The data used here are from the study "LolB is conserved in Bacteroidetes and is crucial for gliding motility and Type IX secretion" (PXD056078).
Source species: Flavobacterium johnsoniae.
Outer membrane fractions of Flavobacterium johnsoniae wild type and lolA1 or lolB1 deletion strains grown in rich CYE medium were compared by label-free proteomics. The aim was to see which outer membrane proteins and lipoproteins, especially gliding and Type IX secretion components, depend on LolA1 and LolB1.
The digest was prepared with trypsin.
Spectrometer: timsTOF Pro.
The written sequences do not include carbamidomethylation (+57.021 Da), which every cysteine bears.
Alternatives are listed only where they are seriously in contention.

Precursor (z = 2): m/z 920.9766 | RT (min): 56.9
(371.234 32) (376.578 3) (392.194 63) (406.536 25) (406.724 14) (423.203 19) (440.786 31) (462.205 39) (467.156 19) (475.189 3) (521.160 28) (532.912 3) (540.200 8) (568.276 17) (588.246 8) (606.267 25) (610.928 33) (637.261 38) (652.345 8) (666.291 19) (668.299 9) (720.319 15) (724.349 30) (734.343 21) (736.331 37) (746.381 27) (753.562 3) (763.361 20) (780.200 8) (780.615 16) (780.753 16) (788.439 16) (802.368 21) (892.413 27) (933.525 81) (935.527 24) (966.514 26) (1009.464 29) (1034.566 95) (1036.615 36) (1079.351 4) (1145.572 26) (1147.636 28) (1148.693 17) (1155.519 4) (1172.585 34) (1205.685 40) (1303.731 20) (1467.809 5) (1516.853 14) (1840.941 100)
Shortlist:
- ADGMYVGLTPALFINMK (prob. 90%)
Modifications: none; Formula: C84H133N19O23S2; Explained intensity: 27%; Cleavages seen: 7 of 16; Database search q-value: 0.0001; Species: Flavobacterium johnsoniae; Neutral mass: 1839.939 Da
What each peak is: 1034.566 y9 | 933.525 y8 | 392.194 y3 | 637.261 b6 | 1147.636 y10 | 1303.731 y12 | 467.156 int. DGMY | 652.345 y5